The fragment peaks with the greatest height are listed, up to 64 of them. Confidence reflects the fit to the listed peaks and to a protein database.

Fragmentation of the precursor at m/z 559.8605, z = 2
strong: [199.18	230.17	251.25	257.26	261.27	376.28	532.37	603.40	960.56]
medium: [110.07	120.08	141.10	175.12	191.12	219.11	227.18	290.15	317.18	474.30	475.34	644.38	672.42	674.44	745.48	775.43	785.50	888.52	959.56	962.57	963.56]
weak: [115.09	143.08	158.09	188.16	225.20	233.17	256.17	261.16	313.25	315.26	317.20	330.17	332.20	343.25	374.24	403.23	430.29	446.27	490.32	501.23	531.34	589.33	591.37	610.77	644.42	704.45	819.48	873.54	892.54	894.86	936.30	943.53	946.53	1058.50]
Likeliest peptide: LLFAAAGVK[TMT6plex]
ID confidence: 0.99
Modified residues: a TMT 6/10/11-plex tag on K9; Mass error: +0.2 ppm; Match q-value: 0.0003; Measured neutral mass: 1117.706 Da; Order taken from the database: none
Fragment assignments:
120.08  imm. F
199.18  a2
227.18  b2
230.17  cleaved tag
290.15  internal FAA
332.20  internal LFA
374.24  b3
376.28  y1
403.23  internal LFAA
475.34  y2
532.37  y3
603.40  y4
644.38  b7
674.44  y5
745.48  y6
892.54  y7

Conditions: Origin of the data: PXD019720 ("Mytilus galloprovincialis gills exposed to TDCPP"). Sampled organism(s): Mytilus galloprovincialis. Mediterranean mussels were exposed for 7 and 28 days to seawater (control), an acetone solvent control, or 10 µg/L of the flame retardant TDCPP, and their gill proteomes were compared. Gill protein pools from the six treatments were labelled with TMT 6-plex, with one pool per treatment in each of three multiplexed experiments. Each experiment was split into eight high-pH reversed-phase fractions. Sample conditions: run type: fraction series; material: gills; mixed conditions: control, solvent control (acetone) and TDCPP 10 µg/L at 7 and 28 days; extract: high pH reversed-phase peptide fraction; fraction: fraction 5. The digesting enzyme was trypsin. Acquisition was done on LTQ Orbitrap Elite.